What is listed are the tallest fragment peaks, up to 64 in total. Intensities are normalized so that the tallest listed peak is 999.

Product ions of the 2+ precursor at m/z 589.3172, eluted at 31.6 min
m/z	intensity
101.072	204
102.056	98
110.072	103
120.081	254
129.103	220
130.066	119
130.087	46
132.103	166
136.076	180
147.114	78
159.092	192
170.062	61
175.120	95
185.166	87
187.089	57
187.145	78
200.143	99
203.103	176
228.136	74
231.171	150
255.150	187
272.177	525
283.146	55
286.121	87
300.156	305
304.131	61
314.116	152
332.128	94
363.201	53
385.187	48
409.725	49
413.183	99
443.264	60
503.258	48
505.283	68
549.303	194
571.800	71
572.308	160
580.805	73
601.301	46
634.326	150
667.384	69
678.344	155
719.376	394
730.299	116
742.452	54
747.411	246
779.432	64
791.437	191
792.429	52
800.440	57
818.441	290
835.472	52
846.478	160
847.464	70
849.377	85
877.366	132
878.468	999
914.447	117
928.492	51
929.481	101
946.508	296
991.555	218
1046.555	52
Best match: WLSLESVSTR
Estimated probability: 99%
Could also be: n/a
Precursor mass error: +5.1 ppm
Share of listed intensity explained: 31%
Backbone bonds with an ion: 7 of 9
Order taken from the database: S6-V7, S8-T9
Fragment ions:
101.072	204	?
102.056	98	imm(E)
110.072	103	?
120.081	254	?
129.103	220	?
130.066	119	?
130.087	46	?
132.103	166	?
136.076	180	?
147.114	78	?
159.092	192	imm(W)
170.062	61	?
175.120	95	y1
185.166	87	?
187.089	57	?
187.145	78	?
200.143	99	?
203.103	176	?
228.136	74	?
231.171	150	?
255.150	187	?
272.177	525	a2
283.146	55	?
286.121	87	?
300.156	305	?
304.131	61	?
314.116	152	?
332.128	94	?
363.201	53	y3
385.187	48	?
409.725	49	?
413.183	99	?
443.264	60	?
503.258	48	?
505.283	68	?
549.303	194	y5
571.800	71	?
572.308	160	?
580.805	73	prec-17^2+
601.301	46	?
634.326	150	?
667.384	69	?
678.344	155	y6
719.376	394	?
730.299	116	?
742.452	54	?
747.411	246	?
779.432	64	?
791.437	191	y7
792.429	52	?
800.440	57	?
818.441	290	?
835.472	52	?
846.478	160	?
847.464	70	?
849.377	85	?
877.366	132	?
878.468	999	y8
914.447	117	?
928.492	51	?
929.481	101	?
946.508	296	?
991.555	218	y9
1046.555	52	?

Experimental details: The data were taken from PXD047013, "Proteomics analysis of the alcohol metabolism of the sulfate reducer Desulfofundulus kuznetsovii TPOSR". The sample was sourced from Desulfofundulus sp. TPOSR. Sample details: strain: TPOSR (DSM 110707); genome: GCF_011393055.1; material: cells; treatment: lactate (20 mM) as electron donor; time: mid-exponential phase. Digestion protease: trypsin. The spectra come from Orbitrap Exploris 480, and fragmentation was by HCD.